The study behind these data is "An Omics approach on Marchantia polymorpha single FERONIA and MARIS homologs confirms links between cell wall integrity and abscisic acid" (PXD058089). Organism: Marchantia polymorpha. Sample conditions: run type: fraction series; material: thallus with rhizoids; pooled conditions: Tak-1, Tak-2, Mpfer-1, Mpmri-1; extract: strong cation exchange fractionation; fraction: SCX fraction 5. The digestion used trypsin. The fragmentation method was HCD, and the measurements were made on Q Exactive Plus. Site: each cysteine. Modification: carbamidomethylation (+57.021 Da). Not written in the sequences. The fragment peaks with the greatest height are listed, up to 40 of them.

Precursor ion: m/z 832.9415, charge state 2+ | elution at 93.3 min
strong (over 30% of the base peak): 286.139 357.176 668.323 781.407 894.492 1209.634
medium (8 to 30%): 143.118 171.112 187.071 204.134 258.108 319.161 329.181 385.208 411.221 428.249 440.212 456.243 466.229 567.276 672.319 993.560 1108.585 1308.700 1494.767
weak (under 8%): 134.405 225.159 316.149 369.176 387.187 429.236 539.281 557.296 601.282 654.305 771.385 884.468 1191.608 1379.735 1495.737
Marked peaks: 143.118 (a2) | 171.112 (b2) | 187.071 (int AD) | 204.134 (y2) | 258.108 (int ADA) | 286.139 (b3) | 316.149 (int VTD) | 319.161 (y3) | 329.181 (a4) | 357.176 (b4) | 387.187 (int DAVT) | 428.249 (a5) | 429.236 (int TDVL) | 456.243 (b5) | 466.229 (y4) | 539.281 (b6-H2O) | 557.296 (b6) | 567.276 (y5) | 654.305 (b7-H2O) | 668.323 (y6) | 672.319 (b7) | 771.385 (b8) | 781.407 (y7) | 884.468 (b9) | 894.492 (y8) | 993.560 (y9) | 1108.585 (y10) | 1209.634 (y11) | 1308.700 (y12) | 1379.735 (y13) | 1494.767 (y14)
Rank 1: VADAVTDVLLTTFDGK
P(correct): 0.99
Mass error: +0.9 ppm
Cleavages seen: 13 of 15
Protein: Patatin (AXG93_3943s1250, A0A176WD98)
Position in protein: 146-161
Neutral mass: 1663.868 Da
Order not shown by the fragments: V1-A2, G15-K16